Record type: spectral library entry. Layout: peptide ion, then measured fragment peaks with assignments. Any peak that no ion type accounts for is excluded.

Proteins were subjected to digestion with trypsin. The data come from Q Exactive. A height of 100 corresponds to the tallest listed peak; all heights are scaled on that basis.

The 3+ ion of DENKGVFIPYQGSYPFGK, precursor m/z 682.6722
    (448.257, 100) "y4"
    (233.129, 59) "PY-CO internal"
    (120.081, 55) "immonium F"
    (136.076, 50) "immonium Y"
    (204.135, 42) "y2"
    (790.374, 30) "b7"
    (755.373, 29) "y7"
    (129.103, 27) "y1-H2O"
    (261.124, 25) "PY internal"
    (866.407, 23) "y8-NH3"
    (643.306, 22) "b6"
    (217.135, 21) "PF-CO internal"
    (389.182, 20) "PYQ internal"
    (351.204, 18) "y3"
    (903.458, 14) "b8"
    (1143.553, 14) "y10"
    (544.238, 12) "b5"
    (101.070, 11) "immonium Q"
    (245.129, 11) "PF internal"
    (147.113, 11) "y1"
    (304.166, 10) "GVF internal"
    (487.214, 9) "b4"
    (611.323, 9) "y5"
    (430.248, 9) "y4-H2O"
    (865.419, 9) "y8-H2O"
    (1046.488, 8) "y9"
    (698.347, 8) "y6"
    (245.077, 8) "b2"
    (302.150, 8) "PFG internal"
    (883.442, 8) "y8"
    (217.083, 7) "a2"
    (186.124, 7) "y2-H2O"
    (762.378, 7) "a7"
    (432.262, 6) "KGVF internal"
    (130.087, 6) "y1-NH3"
    (615.312, 6) "a6"
    (886.433, 6) "b8-NH3"
    (773.354, 5) "b7-NH3"
    (359.120, 5) "b3"
    (243.146, 4) "NK internal"
    (292.129, 4) "YQ internal"
    (526.224, 4) "b5-H2O"
    (205.098, 3) "FG internal"
Assignment confidence: very strong

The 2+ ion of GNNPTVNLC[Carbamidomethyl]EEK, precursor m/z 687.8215
    (1089.529, 100) "y9"
    (172.072, 77) "b2"
    (565.230, 73) "y4"
    (792.353, 70) "y6"
    (992.478, 51) "y8"
    (891.430, 44) "y7"
    (678.311, 40) "y5"
    (155.045, 34) "b2-NH3"
    (129.103, 30) "y1-H2O"
    (269.089, 29) "b3-NH3"
    (147.113, 22) "y1"
    (171.113, 22) "PT-CO internal"
    (181.098, 21) "PT-H2O internal"
    (387.186, 21) "y3-H2O"
    (276.155, 18) "y2"
    (258.144, 16) "y2-H2O"
    (775.331, 15) "y6-NH3"
    (405.196, 14) "y3"
    (199.108, 14) "PT internal"
    (315.166, 14) "TVN internal"
    (130.087, 14) "y1-NH3"
    (133.044, 14) "immonium C(cam)"
    (290.081, 13) "C[Carbamidomethyl]E internal"
    (200.139, 13) "NL-CO internal"
    (419.122, 13) "C[Carbamidomethyl]EE internal"
    (412.220, 12) "NPTV internal"
    (286.115, 12) "b3"
    (228.134, 10) "NL internal"
    (201.123, 8) "TV internal"
    (1072.496, 8) "y9-NH3"
    (173.129, 7) "TV-CO internal"
    (212.103, 6) "NP internal"
    (102.055, 6) "immonium E"
    (1071.503, 5) "y9-H2O"
    (525.302, 5) "PTVNL internal"
    (214.118, 5) "VN internal"
    (547.218, 5) "y4-H2O"
    (154.062, 4) "b2-H2O"
    (403.164, 4) "LC[Carbamidomethyl]E internal"
Assignment confidence: very strong

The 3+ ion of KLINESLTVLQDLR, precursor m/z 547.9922
    (288.204, 100) "y2"
    (644.374, 59) "y5"
    (531.291, 39) "y4"
    (175.119, 31) "y1"
    (743.438, 18) "y6"
    (173.129, 15) "SL-CO internal"
    (102.056, 15) "immonium E"
    (844.485, 15) "y7"
    (685.387, 14) "b6"
    (881.506, 14) "b8-H2O"
    (403.233, 13) "y3"
    (271.176, 10) "y2-NH3"
    (201.123, 10) "SL internal"
    (158.093, 9) "y1-NH3"
    (244.093, 8) "NE internal"
    (514.263, 8) "y4-NH3"
    (357.179, 7) "INE internal"
    (355.271, 5) "b3"
    (598.354, 5) "b5"
    (667.378, 4) "b6-H2O"
    (101.071, 4) "immonium Q"
    (242.149, 3) "LQ internal"
    (228.134, 3) "IN internal"
    (339.164, 3) "INE-H2O internal"
    (899.510, 3) "b8"
    (112.088, 2) "immonium R-NH3"
    (513.277, 2) "y4-H2O"
    (386.202, 2) "y3-NH3"
Assignment confidence: very strong

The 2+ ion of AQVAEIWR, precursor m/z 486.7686
    (773.432, 100) "y6"
    (674.365, 88) "y5"
    (200.104, 79) "b2"
    (183.077, 48) "b2-NH3"
    (175.119, 43) "y1"
    (344.173, 34) "y2-NH3"
    (474.284, 26) "y3"
    (603.324, 22) "y4"
    (884.462, 22) "y7-NH3"
    (171.113, 20) "VA internal"
    (361.199, 16) "y2"
    (201.087, 12) "AE internal"
    (143.118, 9) "VA-CO internal"
    (883.482, 6) "y7-H2O"
    (102.056, 6) "immonium E"
    (101.071, 5) "immonium Q"
    (172.108, 5) "a2"
    (282.146, 5) "b3-NH3"
    (173.092, 4) "AE-CO internal"
Assignment confidence: very strong

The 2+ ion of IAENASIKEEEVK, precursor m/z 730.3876
    (129.103, 100) "y1-H2O"
    (157.134, 99) "a2"
    (185.129, 93) "b2"
    (147.113, 89) "y1"
    (246.181, 63) "y2"
    (130.087, 61) "y1-NH3"
    (315.130, 55) "AEN internal"
    (633.309, 47) "y5"
    (961.526, 45) "y8"
    (761.406, 41) "y6"
    (615.298, 40) "y5-H2O"
    (201.088, 34) "AE internal"
    (1146.594, 31) "y10"
    (1346.677, 27) "y12"
    (1032.551, 26) "y9"
    (102.055, 25) "immonium E"
    (573.804, 24) "y10^2"
    (516.229, 23) "KEEE internal"
    (874.489, 21) "y7"
    (386.166, 21) "AENA internal"
    (173.093, 19) "AE-CO internal"
    (186.087, 19) "NA internal"
    (357.214, 15) "y3-H2O"
    (244.093, 12) "EN internal"
    (629.320, 11) "y11-H2O^2"
    (158.092, 11) "NA-CO internal"
    (504.267, 11) "y4"
    (259.093, 11) "EE internal"
    (638.327, 9) "y11^2"
    (388.135, 9) "EEE internal"
    (428.215, 8) "b4"
    (297.121, 8) "AEN-H2O internal"
    (569.260, 8) "b6-NH3"
    (1085.542, 7) "b10"
    (226.082, 7) "EN-H2O internal"
    (314.170, 7) "b3"
    (486.257, 7) "y4-H2O"
    (481.263, 6) "y8^2"
Assignment confidence: very strong